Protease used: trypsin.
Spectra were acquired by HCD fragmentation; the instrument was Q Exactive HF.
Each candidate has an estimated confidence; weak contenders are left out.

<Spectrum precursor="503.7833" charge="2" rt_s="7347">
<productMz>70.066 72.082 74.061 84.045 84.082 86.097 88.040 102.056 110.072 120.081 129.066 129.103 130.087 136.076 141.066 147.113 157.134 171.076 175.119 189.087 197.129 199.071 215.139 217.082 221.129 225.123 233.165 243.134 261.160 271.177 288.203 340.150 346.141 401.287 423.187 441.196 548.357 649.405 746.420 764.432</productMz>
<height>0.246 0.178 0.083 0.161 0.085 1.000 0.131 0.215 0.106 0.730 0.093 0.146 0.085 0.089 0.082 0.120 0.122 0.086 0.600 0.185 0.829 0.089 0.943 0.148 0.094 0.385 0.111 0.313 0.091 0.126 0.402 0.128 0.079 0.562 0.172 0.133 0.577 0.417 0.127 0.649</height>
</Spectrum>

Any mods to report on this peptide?
No, nothing to report.

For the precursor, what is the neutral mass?
1005.552 Da, i.e. (m/z − 1.00728) × 2.

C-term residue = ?
Arginine, R.

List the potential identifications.
ELDTFLLR
Assignment confidence: 99%
Other candidates: none found

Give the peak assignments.
imm T at 74.061; imm E-H2O at 84.045; imm L/I at 86.097; imm D at 88.040; a1 at 102.056; imm F at 120.081; y1 at 175.119; int(DT-CO) at 189.087; int(DT-H2O) at 199.071; a2 at 215.139; int(DT) at 217.082; b2-H2O at 225.123; int(FL-CO) at 233.165; b2 at 243.134; int(FL) at 261.160; y2-NH3 at 271.177; y2 at 288.203; b3-H2O at 340.150; y3 at 401.287; b4-H2O at 441.196; y4 at 548.357; y5 at 649.405; y6-H2O at 746.420; y6 at 764.432

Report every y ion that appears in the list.
y1, y2, y3, y4, y5 and y6.

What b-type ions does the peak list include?
b2.

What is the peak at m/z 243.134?
The signal at m/z 243.134 corresponds to b2, namely the first 2 residues (EL), charge 1+.

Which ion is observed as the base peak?
The m/z 86.097 peak is imm L/I, meaning the immonium ion of leucine or isoleucine.